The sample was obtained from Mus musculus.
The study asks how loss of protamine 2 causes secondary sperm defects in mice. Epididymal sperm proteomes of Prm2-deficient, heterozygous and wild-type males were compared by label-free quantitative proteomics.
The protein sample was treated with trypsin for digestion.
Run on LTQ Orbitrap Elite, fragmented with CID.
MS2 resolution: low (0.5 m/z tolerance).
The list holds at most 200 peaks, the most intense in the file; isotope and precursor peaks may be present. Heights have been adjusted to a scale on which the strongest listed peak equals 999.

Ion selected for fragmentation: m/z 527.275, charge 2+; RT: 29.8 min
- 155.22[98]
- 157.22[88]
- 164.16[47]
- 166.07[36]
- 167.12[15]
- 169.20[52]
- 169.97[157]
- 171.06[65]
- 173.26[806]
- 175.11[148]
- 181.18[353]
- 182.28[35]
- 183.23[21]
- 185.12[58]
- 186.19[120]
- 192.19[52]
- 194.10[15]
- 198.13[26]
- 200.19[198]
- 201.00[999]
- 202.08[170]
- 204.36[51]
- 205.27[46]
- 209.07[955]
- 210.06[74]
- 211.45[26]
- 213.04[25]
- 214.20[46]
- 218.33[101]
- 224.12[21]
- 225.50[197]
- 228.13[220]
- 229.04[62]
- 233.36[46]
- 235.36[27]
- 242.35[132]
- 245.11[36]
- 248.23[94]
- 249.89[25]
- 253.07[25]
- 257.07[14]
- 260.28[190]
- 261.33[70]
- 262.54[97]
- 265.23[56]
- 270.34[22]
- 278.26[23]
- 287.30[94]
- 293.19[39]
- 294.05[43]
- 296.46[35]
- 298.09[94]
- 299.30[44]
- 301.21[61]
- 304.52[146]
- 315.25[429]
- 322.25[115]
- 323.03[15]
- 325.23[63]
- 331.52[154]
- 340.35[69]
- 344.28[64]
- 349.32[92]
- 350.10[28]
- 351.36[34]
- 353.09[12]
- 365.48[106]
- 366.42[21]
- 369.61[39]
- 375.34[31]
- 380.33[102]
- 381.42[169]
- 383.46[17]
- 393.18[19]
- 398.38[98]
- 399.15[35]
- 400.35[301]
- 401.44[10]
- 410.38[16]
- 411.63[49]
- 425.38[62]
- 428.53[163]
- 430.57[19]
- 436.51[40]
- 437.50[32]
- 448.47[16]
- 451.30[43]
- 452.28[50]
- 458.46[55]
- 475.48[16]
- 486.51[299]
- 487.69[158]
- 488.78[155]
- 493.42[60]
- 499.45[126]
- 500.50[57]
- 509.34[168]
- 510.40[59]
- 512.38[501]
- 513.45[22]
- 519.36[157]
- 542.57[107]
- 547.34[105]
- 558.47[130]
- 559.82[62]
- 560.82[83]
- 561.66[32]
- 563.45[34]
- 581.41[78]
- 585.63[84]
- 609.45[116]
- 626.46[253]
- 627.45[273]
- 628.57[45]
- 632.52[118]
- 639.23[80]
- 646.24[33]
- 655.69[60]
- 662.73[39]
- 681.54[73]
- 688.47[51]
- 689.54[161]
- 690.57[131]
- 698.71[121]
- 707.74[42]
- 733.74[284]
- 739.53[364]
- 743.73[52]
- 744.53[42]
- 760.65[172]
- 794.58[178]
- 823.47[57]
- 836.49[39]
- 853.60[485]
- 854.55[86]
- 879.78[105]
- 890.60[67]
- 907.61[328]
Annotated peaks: y3 +AM[+15.9949]K (365.48); y4 +F (512.38); y5 +N (626.46); y6 +L (739.53); y7 +N (853.60); b3 +LSN (315.25); b4 +L (428.53); b5 +N (542.57); b6 +F (689.54); b7 +A (760.65); b8 +M[+15.9949] (907.61); y5-NH3 (609.45); b4-H2O (410.38); b8-NH3 (890.60); a2 (173.26); a3 (287.30); y3+i (366.42); y4+i (513.45); y7+i (854.55)
Peptide: LSNLNFAM[+15.9949]K, 99%
PTMs: oxidation on M8
Molecular formula: C46H76N12O14S
Theoretical neutral mass: 1052.5325 Da
Matched intensity: 27%
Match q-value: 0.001
Taxon: Mus musculus
Residues the ladder does not order: L1-S2